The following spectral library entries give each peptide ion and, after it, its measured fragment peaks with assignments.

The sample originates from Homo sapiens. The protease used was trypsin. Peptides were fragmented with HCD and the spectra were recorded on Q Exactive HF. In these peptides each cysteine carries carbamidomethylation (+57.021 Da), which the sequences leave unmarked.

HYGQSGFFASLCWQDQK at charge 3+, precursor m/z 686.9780
147.11 (282) "y_1"
159.09 (248) "imm. W"
169.13 (340)
173.13 (184) "SL-CO internal"
175.12 (292)
197.13 (198)
199.18 (353)
200.14 (196)
201.12 (189) "SL internal"
215.14 (153)
219.15 (175)
226.12 (299)
243.13 (143)
258.14 (190) "y_2-NH3"
274.12 (164) "LC internal"
275.17 (173) "y_2"
303.21 (140)
319.12 (143)
390.20 (223) "y_3"
518.26 (183) "y_4"
630.26 (519) "b_6"
700.38 (168)
704.33 (331) "y_5"
749.35 (206)
777.33 (1000) "b_7"
834.41 (165)
842.36 (342)
847.33 (146) "y_6-NH3"
864.36 (621) "y_6"
865.39 (195)
870.48 (151)
924.40 (318) "b_8"
967.54 (499)
977.45 (293) "y_7"
979.48 (389)
995.43 (203) "b_9"
1064.46 (532) "y_8"
1067.48 (283)
1068.48 (288)
1135.52 (274) "y_9"
Assignment confidence: confident, 99%

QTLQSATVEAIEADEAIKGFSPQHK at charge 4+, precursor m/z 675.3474
185.16 (189)
197.13 (185)
200.14 (664)
201.12 (199) "TV internal"
228.13 (476)
229.12 (291) "VE internal"
284.17 (266) "y_2"
327.20 (173)
356.68 (213)
365.22 (223)
406.22 (224)
509.28 (208) "y_4"
596.31 (294) "y_5"
629.29 (211)
666.40 (192)
678.85 (181) "y_12^2"
694.36 (393)
712.36 (692) "b_7-H2O"
714.37 (651) "y_13^2"
730.37 (264) "b_7"
767.44 (365)
769.89 (314)
778.89 (1000) "y_14^2"
783.40 (346)
800.41 (688) "y_7"
811.43 (193) "b_8-H2O"
821.30 (247)
824.95 (972)
835.43 (736) "y_15^2"
870.95 (830) "y_16^2"
881.49 (351)
882.00 (452)
926.47 (178) "y_17-H2O^2"
928.50 (510) "y_8"
935.46 (399) "y_17^2"
952.46 (260)
1022.55 (457)
1023.57 (271) "y_9-H2O"
1121.63 (396)
1122.61 (263)
Assignment confidence: confident, 99%